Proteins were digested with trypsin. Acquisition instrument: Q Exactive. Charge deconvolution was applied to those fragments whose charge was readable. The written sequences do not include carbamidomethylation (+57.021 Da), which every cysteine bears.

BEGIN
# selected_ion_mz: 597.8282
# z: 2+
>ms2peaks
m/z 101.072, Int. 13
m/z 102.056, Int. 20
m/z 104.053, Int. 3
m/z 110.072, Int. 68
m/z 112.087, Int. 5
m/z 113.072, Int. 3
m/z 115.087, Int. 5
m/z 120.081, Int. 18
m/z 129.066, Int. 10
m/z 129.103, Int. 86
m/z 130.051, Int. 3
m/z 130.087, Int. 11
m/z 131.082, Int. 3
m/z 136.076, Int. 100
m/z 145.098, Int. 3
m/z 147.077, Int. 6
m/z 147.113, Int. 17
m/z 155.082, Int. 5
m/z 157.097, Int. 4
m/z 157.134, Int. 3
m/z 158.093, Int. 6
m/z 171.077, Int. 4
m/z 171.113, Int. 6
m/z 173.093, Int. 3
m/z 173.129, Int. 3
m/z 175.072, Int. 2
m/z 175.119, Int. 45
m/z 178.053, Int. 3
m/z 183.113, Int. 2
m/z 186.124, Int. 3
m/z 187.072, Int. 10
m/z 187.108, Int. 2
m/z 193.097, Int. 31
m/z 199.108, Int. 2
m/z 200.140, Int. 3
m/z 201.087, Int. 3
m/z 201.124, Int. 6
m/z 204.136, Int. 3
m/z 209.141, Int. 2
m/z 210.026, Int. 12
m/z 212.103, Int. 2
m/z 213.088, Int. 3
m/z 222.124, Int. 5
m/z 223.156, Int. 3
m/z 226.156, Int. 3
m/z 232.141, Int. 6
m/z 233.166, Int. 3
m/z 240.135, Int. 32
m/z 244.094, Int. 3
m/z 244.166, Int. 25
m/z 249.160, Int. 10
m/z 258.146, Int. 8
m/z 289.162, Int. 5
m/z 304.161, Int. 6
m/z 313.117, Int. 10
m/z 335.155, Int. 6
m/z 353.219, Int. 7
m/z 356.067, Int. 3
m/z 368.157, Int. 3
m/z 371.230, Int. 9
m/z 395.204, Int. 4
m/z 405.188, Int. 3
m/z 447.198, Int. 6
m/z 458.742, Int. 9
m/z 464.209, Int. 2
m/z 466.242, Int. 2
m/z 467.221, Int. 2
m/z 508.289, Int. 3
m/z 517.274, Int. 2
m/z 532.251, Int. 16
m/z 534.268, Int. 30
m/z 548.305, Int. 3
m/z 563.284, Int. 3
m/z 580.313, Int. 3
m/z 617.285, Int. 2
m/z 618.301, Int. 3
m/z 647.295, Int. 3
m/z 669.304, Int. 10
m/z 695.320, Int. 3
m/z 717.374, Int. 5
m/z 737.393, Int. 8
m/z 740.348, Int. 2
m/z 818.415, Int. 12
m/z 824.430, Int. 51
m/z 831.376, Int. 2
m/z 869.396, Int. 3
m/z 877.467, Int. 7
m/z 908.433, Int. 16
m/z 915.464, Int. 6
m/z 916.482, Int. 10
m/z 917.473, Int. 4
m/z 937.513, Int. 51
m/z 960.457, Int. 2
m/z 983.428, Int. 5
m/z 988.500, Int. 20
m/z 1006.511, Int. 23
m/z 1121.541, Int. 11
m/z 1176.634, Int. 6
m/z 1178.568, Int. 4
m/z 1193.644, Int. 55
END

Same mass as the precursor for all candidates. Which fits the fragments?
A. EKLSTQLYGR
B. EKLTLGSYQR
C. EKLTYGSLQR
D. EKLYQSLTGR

Answer: A

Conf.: very high
Assignments: 101.072 (Q immonium); 102.056 (a_1); 112.087 (R-NH3 immonium); 136.076 (Y immonium); 158.093 (y_1-NH3); 175.119 (y_1); 232.141 (y_2); 240.135 (b_2-H2O); 258.146 (b_2); 353.219 (b_3-H2O); 371.230 (b_3); 395.204 (y_3); 508.289 (y_4); 737.393 (y_6); 824.430 (y_7); 937.513 (y_8)